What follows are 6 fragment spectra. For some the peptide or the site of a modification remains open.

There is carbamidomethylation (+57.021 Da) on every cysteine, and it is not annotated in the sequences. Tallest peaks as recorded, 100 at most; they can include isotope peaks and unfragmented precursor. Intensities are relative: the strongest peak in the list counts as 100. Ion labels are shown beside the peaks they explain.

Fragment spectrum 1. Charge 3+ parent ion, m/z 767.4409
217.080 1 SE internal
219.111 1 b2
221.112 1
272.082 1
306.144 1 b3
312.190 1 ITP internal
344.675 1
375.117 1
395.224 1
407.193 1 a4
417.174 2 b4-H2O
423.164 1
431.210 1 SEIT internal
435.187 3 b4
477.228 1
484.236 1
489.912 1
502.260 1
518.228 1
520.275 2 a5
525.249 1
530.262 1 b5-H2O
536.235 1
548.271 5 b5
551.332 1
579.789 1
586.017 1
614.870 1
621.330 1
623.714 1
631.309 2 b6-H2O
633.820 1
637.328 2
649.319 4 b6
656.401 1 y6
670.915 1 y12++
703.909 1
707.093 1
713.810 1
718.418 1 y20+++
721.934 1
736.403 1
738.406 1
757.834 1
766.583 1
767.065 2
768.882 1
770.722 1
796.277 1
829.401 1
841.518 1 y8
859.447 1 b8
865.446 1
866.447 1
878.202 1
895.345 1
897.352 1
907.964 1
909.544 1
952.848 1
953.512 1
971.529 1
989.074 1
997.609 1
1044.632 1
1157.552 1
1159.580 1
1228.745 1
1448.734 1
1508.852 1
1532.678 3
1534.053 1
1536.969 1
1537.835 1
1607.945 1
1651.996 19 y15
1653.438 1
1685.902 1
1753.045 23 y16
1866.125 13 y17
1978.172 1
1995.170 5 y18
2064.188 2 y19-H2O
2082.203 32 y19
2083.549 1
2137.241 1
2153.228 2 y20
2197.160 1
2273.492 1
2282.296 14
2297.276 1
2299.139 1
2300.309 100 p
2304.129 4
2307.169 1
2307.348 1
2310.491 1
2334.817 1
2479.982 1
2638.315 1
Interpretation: FASEITPITISVK(+72.02)GKPDVVVK
Conf.: 25%
Next best: FASEITPITISVKGK(+72.02)PDVVVK - 10%
The site of the modification is ambiguous.

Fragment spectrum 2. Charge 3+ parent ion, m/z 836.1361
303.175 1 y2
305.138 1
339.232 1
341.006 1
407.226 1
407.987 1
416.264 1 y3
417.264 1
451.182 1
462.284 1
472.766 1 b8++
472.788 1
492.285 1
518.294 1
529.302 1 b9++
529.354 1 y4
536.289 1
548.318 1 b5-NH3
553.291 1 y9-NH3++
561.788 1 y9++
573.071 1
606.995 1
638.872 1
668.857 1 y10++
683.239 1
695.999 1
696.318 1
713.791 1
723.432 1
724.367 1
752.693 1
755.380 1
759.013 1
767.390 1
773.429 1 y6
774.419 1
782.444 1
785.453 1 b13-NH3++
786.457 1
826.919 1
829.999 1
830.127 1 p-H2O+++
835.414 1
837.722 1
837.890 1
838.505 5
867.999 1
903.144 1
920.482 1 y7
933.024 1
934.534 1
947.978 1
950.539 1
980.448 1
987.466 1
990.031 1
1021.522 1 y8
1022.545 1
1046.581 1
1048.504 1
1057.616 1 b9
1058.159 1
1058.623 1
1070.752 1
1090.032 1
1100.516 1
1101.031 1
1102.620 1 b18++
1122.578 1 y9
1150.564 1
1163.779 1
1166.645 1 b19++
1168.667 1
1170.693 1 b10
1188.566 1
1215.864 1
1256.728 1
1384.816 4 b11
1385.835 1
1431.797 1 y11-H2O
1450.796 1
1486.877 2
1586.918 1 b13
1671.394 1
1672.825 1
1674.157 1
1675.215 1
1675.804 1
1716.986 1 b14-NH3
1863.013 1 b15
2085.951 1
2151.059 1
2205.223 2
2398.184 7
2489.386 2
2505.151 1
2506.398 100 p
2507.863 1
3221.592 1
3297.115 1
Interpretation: KPIPEEHLILK(+86.04)TTFEDLIQR
Conf.: 30%
Next best: K(+86.04)PIPEEHLILKTTFEDLIQR - 5%
The site of the modification is ambiguous.

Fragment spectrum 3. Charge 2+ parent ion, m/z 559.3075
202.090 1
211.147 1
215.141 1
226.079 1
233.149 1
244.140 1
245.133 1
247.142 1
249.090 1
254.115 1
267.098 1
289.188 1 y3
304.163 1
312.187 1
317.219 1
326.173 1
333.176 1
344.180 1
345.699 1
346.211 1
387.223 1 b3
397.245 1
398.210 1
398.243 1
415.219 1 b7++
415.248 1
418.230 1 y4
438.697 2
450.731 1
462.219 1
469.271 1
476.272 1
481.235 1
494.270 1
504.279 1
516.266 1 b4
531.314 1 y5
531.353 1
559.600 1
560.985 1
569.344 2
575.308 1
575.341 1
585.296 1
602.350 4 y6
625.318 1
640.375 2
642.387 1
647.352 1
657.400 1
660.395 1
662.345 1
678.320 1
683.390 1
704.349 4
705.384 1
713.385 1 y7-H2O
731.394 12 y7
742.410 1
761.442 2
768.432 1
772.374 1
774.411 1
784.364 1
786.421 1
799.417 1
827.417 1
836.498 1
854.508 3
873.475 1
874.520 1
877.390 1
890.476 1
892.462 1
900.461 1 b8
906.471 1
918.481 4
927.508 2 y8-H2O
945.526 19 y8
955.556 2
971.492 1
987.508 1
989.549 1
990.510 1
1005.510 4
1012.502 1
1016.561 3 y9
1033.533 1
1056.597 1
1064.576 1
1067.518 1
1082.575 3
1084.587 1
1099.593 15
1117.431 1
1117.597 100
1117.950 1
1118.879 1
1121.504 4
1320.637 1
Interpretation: TAK(+86.04)EALEAAK
Conf.: 90%

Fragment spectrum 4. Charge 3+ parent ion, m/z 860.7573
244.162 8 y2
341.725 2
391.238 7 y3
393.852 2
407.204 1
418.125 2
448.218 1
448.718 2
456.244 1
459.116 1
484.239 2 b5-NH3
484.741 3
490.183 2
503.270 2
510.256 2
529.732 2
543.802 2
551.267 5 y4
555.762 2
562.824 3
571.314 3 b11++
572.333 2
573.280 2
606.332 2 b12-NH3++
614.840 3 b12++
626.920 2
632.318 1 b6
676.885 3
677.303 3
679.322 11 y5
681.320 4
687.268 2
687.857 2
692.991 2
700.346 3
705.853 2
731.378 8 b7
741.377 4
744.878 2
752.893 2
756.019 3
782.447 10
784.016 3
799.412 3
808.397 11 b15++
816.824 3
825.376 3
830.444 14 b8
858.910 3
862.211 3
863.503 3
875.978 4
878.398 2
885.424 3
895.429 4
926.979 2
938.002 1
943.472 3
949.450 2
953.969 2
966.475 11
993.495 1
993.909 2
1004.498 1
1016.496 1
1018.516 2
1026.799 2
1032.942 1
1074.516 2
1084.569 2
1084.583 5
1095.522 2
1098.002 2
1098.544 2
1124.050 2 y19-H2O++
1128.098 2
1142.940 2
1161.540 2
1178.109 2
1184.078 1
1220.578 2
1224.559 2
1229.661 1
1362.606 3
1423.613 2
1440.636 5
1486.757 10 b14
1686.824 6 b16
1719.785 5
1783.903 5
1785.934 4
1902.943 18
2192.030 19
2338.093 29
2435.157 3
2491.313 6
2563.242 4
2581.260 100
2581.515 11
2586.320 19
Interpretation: KGESVMVVPTLSEEEAK(+86.04)QCFPK isolated at M+1
Conf.: 70%
Next best: KGESVMVVPTLSEEEAK(+86.04)Q(+0.98)CFPK - 15%
A deamidated peptide is hard to tell from a heavier isotope of the unmodified one.

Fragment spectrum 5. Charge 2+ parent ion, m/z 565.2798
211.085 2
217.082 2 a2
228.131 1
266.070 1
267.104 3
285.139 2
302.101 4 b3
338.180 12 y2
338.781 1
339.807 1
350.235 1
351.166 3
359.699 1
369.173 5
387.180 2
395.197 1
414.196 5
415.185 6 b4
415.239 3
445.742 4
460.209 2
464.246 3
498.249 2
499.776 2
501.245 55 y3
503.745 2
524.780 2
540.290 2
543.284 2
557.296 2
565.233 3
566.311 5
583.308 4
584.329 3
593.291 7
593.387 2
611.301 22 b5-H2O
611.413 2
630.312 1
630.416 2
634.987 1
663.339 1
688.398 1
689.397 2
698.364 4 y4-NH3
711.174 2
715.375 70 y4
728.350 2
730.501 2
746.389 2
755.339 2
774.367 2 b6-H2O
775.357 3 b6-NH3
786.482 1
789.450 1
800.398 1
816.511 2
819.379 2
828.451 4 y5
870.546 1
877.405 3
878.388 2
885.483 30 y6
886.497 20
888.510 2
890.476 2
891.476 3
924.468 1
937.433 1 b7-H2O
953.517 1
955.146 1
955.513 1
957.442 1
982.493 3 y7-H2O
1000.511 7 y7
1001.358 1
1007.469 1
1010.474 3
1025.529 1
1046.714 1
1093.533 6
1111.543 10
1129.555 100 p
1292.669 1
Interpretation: EDGLK(+86.04)YYR
Conf.: 90%

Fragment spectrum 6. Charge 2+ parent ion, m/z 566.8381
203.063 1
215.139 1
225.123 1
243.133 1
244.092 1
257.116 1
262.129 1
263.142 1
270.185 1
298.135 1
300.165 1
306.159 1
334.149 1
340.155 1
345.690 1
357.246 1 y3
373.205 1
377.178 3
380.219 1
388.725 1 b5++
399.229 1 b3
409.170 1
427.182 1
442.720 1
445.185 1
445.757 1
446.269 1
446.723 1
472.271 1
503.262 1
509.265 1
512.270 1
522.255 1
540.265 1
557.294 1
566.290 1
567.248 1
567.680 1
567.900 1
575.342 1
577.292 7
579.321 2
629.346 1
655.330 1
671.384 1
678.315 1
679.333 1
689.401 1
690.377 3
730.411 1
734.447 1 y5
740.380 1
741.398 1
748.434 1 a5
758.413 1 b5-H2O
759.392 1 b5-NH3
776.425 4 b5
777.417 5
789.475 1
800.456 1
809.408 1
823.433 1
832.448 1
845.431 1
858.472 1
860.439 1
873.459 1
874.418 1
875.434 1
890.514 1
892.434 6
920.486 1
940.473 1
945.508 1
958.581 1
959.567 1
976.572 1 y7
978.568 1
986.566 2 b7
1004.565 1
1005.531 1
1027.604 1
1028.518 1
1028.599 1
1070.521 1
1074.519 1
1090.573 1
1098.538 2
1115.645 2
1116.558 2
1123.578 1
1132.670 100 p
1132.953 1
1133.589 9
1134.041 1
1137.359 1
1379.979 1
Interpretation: RLEYK(+86.04)PIK
Conf.: 35%

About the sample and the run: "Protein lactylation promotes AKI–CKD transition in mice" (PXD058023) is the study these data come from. Origin (species): Mus musculus. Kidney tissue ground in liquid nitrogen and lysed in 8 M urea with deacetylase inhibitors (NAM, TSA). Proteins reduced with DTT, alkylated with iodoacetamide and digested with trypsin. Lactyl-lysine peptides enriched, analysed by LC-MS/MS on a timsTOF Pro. Proteolytic enzyme: trypsin. The measurements were made on timsTOF Pro. The peak lists were processed by MaxQuant, which moves fragments of known charge to their 1+ m/z.